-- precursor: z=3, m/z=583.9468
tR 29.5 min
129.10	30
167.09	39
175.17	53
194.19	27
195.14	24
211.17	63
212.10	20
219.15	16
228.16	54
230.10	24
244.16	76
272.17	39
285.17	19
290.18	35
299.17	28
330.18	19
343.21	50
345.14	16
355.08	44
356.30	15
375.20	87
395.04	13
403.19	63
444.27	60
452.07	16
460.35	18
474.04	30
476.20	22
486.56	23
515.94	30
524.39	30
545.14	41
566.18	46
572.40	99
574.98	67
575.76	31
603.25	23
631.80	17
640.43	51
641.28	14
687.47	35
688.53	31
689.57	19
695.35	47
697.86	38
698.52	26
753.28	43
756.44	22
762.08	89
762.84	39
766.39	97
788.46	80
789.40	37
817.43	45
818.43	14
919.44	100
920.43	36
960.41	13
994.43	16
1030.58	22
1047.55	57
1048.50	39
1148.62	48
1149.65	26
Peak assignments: 175.17 (y1), 272.17 (y2), 343.21 (y3), 444.27 (y4), 572.40 (y5), 687.47 (y6), 788.46 (y7), 919.44 (y8), 460.35 (y8++), 1047.55 (y9), 524.39 (y9++), 1148.62 (y10), 574.98 (y10++), 640.43 (y11++), 697.86 (y12++), 762.08 (y14++), 228.16 (b2), 285.17 (b3), 211.17 (b2-NH3), 631.80 (y11-NH3++ or y11-H2O++), 789.40 (y7 iso1), 920.43 (y8 iso1), 1048.50 (y9 iso1), 1149.65 (y10 iso1)
Candidates, best first:
* VQGADMTQMTDKTAPR, high
Modifications: none | Calculated monoisotopic mass: 1748.8186 Da | Mass error: +0.0 ppm | Bonds covered: 14 of 15 | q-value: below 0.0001 | Measured neutral mass: 1748.819 Da | Order taken from the database: V1-Q2

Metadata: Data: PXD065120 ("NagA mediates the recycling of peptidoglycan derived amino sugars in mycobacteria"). Sample: Mycolicibacterium smegmatis. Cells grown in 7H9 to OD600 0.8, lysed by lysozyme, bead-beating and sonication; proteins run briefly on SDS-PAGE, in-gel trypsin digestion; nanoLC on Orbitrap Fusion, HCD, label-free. Experimental condition: material: whole cells; medium: Middlebrook 7H9; time: mid-exponential phase (OD600 0.8); genotype: wild type. The protease here was trypsin. The instrument in this experiment was Orbitrap Fusion. The fragment scans are low resolution (about ±0.5 m/z).